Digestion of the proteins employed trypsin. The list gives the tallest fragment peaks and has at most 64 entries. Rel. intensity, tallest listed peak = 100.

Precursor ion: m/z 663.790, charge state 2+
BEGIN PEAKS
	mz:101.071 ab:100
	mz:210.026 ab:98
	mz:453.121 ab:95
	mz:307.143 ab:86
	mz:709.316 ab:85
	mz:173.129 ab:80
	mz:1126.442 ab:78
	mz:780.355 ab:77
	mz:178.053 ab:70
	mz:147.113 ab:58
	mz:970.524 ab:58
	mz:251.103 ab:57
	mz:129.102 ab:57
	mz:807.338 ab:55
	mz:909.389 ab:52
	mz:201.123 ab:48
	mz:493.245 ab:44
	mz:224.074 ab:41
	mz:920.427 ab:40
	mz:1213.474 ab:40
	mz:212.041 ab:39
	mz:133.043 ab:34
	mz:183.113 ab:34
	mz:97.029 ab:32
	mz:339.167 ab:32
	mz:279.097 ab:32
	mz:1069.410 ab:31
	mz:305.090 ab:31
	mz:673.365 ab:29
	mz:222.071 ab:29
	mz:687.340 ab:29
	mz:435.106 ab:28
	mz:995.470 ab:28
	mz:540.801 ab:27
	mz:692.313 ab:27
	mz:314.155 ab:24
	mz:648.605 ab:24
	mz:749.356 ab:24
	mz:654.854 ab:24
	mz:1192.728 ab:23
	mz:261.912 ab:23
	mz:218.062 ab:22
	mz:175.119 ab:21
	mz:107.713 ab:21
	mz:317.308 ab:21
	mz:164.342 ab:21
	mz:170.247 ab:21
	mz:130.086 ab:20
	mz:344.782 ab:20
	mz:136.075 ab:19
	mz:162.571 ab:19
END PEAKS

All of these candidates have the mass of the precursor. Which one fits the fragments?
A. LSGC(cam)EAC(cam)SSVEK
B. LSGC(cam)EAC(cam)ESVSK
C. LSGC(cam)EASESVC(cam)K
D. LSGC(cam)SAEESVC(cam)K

C
The b and y ions that match come to 8 for A, 8 for B, 10 for C and 8 for D.

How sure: 99%
Explained peaks: 129.10 y(1)-H2O | 130.09 y(1)-NH3 | 133.04 Imm-C(cam) | 147.11 y(1) | 173.13 a(2) | 183.11 b(2)-H2O | 201.12 b(2) | 305.09 internal-SGC(cam) | 307.14 y(2) | 493.25 y(4) | 709.32 y(6) | 780.36 y(7) | 909.39 y(8) | 1069.41 y(9) | 1126.44 y(10) | 1213.47 y(11)